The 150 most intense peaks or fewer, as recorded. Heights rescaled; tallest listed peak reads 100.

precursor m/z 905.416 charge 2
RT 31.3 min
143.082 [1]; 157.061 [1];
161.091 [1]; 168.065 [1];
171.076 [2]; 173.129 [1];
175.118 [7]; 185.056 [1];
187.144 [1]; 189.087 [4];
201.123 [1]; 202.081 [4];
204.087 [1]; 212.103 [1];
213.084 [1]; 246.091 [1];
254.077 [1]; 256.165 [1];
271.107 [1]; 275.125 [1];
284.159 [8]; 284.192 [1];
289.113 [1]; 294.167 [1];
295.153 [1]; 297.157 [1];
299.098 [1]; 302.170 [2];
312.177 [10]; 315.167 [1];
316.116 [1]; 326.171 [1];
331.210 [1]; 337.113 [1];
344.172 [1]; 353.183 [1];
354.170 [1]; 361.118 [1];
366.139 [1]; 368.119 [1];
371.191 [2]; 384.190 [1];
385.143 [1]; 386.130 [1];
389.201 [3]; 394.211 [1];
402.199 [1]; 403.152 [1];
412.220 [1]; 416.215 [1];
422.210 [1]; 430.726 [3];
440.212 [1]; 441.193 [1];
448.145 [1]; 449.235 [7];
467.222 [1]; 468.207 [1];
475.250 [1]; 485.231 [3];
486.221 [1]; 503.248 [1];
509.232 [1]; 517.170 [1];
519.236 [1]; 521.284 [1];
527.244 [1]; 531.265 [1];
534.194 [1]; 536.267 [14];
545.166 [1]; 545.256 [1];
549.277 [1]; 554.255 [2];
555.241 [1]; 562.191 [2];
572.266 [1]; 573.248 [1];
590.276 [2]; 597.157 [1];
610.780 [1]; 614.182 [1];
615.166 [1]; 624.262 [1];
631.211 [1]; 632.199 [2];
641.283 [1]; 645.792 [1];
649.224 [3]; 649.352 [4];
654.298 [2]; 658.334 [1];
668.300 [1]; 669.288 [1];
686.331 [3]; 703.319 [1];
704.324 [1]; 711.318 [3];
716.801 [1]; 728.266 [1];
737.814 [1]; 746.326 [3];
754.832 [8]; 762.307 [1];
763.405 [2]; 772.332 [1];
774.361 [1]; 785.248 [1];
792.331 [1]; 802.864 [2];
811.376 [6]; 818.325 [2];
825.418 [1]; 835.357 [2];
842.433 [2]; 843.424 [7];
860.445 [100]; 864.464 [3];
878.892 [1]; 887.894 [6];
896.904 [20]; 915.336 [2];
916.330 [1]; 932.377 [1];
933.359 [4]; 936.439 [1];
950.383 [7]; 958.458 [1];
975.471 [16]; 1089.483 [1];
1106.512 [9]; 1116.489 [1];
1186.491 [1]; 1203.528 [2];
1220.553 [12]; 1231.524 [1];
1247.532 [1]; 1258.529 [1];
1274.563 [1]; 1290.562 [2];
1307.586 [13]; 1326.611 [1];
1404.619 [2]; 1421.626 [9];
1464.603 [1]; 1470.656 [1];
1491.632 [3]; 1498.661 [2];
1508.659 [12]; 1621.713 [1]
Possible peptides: {"STLSNSNMDPNLSHHR": 0.99}
Monoisotopic mass: 1808.8224 Da
Bonds covered: 13 of 15
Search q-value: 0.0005
Neutral mass: 1808.817 Da
Peptide ends: one end was not made by the enzyme
Residues the ladder does not order: S1-T2, P10-N11
Matched peaks: a2 at 161.091, b2-H2O at 171.076, int(LS-CO) at 173.129, y1 at 175.118, b2 at 189.087, int(LS) at 201.123, int(SN) at 202.081, int(PN) at 212.103, int(NM) at 246.091, int(HH) at 275.125, b3-H2O at 284.159, int(SNS) at 289.113, y2-H2O at 294.167, y2-NH3 at 295.153, int(LSN-H2O) at 297.157, b3 at 302.170, y2 at 312.177, int(LSN) at 315.167, int(NMD) at 361.118, b4-H2O at 371.191, b4 at 389.201, int(LSNS) at 402.199, int(PNLS) at 412.220, int(TLSN) at 416.215, int(DPNL) at 440.212, int(SNMD) at 448.145, y3 at 449.235, a5 at 475.250, b5-H2O at 485.231, b5-NH3 at 486.221, b5 at 503.248, y4-NH3 at 519.236, y4 at 536.267, int(PNLSH) at 549.277, b6-H2O at 572.266, b6-NH3 at 573.248, b6 at 590.276, y10^2 at 610.780, y5 at 649.352, y11^2 at 654.298, int(PNLSHH) at 686.331, y12^2 at 711.318, y13-NH3^2 at 746.326, y13^2 at 754.832, y14-NH3^2 at 802.864, y14^2 at 811.376, b8-NH3 at 818.325, b8 at 835.357, y7-H2O at 842.433, y7-NH3 at 843.424, y7 at 860.445, p-NH3^2 at 896.904, b9-H2O at 932.377, b9-NH3 at 933.359, b9 at 950.383, y8 at 975.471, y9-NH3 at 1089.483, y9 at 1106.512, y10-NH3 at 1203.528, y10 at 1220.553, b12 at 1274.563, y11-NH3 at 1290.562, y11 at 1307.586, y12 at 1421.626, a14 at 1470.656, y13-NH3 at 1491.632, b14 at 1498.661, y13 at 1508.659

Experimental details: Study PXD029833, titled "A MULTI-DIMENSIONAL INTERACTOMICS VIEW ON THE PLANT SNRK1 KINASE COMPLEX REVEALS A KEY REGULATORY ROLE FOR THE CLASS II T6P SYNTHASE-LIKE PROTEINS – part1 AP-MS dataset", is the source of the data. Sample species: Arabidopsis thaliana. Digestion enzyme: trypsin.